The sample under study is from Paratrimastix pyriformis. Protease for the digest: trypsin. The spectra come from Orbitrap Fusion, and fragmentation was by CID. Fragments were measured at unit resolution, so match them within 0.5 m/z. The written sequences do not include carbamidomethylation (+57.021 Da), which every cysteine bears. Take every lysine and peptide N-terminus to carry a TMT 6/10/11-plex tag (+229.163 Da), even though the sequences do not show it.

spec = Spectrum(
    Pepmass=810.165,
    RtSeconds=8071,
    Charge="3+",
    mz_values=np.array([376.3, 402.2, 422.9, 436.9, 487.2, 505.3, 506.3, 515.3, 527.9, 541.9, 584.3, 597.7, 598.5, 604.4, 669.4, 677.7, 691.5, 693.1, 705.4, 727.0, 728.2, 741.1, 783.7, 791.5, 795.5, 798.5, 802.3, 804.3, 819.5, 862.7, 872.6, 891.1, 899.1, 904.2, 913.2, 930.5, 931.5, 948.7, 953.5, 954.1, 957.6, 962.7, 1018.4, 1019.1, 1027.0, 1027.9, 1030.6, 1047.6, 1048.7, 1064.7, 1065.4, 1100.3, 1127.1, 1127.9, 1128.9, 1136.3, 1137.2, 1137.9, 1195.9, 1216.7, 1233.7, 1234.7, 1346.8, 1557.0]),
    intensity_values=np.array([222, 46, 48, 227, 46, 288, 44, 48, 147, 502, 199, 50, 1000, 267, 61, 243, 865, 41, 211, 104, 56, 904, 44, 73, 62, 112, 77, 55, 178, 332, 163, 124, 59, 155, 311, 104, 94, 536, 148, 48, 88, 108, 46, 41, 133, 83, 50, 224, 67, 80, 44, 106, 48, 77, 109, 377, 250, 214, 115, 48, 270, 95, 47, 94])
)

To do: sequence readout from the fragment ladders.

At charge 3+, a precursor m/z of 810.165 gives a neutral mass of 2427.473 Da.

y series read C-terminus first; origin at water plus a proton (19.018):
y1 376.3: +357.3 = K(+229.16)
y2 505.3: +129.0 = E
y3 604.4: +99.1 = V
y4 705.4: +101.0 = T
y5 819.5: +114.1 = N
y7 1047.6: +228.1 = a gap (could be D + L/I, or E + V, or M + P, or N + N, in either order)
y8 1233.7: +186.1 = W
y9 1346.8: +113.1 = L/I
y11 1557.0: +210.2 = a gap (could be L/I + P, in either order)
From the last y ion to the intact peptide (MH+): 871.5 = a stretch that the mass alone does not identify

b-ion ladder, read starting at the N-terminus, from a single proton (1.007):
b2 402.2: +401.2 = a gap (could be A + T, or D + G, after taking off the terminal +229.16, in either order)
b3 515.3: +113.1 = L/I
b4 872.6: +357.3 = K(+229.16)
b? 1195.9: +323.3 = a gap (could be C(+57.02) + Y, or H + W, in either order)

That gives [gap 401.2]LK[gap 210.2]LW[gap 228.1]NTVEK; these steps do not settle the rest. Mass does not tell L from I, so L stands for either.

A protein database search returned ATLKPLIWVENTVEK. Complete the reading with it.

401.2: [TMT6plex]-AT, 401.248 by calculation
210.2: PL, 210.137 by calculation
228.1: VE, 228.111 by calculation
Total: 2427.471 Da calculated, 2427.473 Da from the precursor.

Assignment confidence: 99%
Annotation: 376.3 [y1+] | 505.3 [y2+] | 604.4 [y3+] | 705.4 [y4+] | 819.5 [y5+] | 1047.6 [y7+] | 1233.7 [y8+] | 1346.8 [y9+] | 1557.0 [y11+] | 957.6 [y12++] | 402.2 [b2+] | 515.3 [b3+] | 872.6 [b4+] | 436.9 [b4++] | 541.9 [b6++] | 1195.9 [b7+] | 598.5 [b7++] | 691.5 [b8++] | 741.1 [b9++] | 862.7 [b11++] | 913.2 [b12++] | 962.7 [b13++] | 1027.0 [b14++] | 930.5 [y6-H2O+] | 1030.6 [y7-NH3+] | 1216.7 [y8-NH3+] | 904.2 [b12-H2O++] | 953.5 [b13-H2O++] | 948.7 [y12-H2O++ or y6+] | 804.3 [prec-H2O+++] | 506.3 [y2+ isotope] | 1048.7 [y7+ isotope] | 1234.7 [y8+ isotope]